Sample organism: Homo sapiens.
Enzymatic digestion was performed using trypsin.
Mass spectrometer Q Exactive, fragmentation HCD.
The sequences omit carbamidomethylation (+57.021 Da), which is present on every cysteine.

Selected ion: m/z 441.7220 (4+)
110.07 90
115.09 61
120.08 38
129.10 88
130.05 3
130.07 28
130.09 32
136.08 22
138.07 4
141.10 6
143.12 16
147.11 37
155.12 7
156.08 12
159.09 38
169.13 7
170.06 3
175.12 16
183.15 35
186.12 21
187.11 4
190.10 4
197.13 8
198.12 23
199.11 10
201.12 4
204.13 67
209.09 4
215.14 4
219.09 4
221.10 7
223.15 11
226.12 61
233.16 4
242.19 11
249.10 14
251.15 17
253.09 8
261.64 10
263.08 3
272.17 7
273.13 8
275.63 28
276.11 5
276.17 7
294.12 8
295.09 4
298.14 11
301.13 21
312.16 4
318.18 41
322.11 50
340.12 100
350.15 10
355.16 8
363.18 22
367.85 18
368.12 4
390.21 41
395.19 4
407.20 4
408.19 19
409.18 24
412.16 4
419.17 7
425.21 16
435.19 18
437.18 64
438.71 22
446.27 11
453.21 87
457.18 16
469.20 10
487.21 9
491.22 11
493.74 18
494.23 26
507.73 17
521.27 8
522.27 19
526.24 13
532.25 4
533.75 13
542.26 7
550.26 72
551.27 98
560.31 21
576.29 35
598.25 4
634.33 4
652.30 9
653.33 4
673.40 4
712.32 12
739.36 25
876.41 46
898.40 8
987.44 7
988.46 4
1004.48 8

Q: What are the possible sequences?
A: SDHIPIPQHYWWGK - confident

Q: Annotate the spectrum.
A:
ion	m/z
H immonium	110.07
y1-H2O	129.10
y1-NH3	130.09
Y immonium	136.08
y1	147.11
W immonium	159.09
y2-H2O	186.12
y2-NH3	187.11
PQ-CO internal	198.12
y2	204.13
HI-CO internal	223.15
PQ internal	226.12
HI internal	251.15
DH internal	253.09
HY-CO internal	273.13
b5++	275.63
HY internal	301.13
b3-H2O	322.11
b3	340.12
YW internal	350.15
PQH internal	363.18
y8+++	367.85
y3	390.21
a4	425.21
b4-H2O	435.19
y6++	438.71
b4	453.21
HYW internal	487.21
y7-NH3++	494.23
y12+++	521.27
a5	522.27
PQHY internal	526.24
b5-H2O	532.25
b5	550.26
y8++	551.27
y4	576.29
PQHYW internal	712.32
y5	739.36
y6	876.41
y7-NH3	987.44
y7	1004.48

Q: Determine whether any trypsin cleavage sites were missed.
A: Zero.